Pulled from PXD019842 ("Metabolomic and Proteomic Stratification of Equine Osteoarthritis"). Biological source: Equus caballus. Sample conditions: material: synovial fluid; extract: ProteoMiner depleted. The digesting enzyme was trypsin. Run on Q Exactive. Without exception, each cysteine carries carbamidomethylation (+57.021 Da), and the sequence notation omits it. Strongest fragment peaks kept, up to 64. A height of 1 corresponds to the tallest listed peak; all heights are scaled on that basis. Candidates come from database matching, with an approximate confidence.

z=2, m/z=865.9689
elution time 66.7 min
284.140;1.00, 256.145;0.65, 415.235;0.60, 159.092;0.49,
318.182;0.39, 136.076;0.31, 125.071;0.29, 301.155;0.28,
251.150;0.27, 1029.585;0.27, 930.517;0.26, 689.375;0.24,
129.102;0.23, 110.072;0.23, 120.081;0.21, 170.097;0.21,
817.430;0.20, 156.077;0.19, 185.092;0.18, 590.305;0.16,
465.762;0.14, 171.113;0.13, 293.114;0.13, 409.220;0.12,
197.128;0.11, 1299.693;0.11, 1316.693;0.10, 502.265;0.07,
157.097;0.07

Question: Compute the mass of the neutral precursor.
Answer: That works out to 1729.923 Da: (m/z − 1.00728) × 2.

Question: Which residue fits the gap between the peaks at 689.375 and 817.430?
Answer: The residue mass of glutamine (Q) is 128.059, which matches the gap of 128.055.

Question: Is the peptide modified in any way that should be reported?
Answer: Nope.

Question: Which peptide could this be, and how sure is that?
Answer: LHGGPQVQLVAESPWL
Reliability: almost certain

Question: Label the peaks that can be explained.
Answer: 318.182 = y2; 415.235 = y3; 502.265 = y4; 251.150 = b2; 590.305 = b6; 689.375 = b7; 817.430 = b8; 409.220 = b8++; 930.517 = b9; 465.762 = b9++; 1029.585 = b10; 1316.693 = b13; 157.097 = internal SP-CO; 171.113 = internal VA; 185.092 = internal SP; 256.145 = internal PW-CO; 284.140 = internal PW; 110.072 = immonium H; 159.092 = immonium W

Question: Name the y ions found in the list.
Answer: y2, y3 and y4.